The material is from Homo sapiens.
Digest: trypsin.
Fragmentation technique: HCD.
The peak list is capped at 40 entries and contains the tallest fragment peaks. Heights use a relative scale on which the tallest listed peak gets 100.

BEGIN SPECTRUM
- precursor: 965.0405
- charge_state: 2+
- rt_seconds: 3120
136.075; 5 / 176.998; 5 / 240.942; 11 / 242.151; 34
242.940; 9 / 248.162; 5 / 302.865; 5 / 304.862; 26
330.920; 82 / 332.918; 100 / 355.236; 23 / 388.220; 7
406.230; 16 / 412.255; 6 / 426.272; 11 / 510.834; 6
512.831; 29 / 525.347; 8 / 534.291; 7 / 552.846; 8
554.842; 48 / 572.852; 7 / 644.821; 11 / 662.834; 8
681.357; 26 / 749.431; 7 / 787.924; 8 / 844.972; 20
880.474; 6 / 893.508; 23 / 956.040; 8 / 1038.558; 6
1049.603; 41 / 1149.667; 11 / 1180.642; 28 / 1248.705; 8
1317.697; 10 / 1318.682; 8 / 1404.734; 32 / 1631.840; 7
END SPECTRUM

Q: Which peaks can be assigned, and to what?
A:
242.151 b2
248.162 y2
355.236 b3
388.220 y4-H2O
406.230 y4
412.255 int. QLAV
426.272 b4
525.347 b5
534.291 y5
681.357 y6
749.431 b7
787.924 y15 2+
880.474 b8
893.508 y8
956.040 precursor-H2O 2+
1049.603 y10
1180.642 y11
1248.705 b12
1317.697 y12
1404.734 y13

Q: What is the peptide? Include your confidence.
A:
1) IQLAVSHMGVLVFQGTTK 99%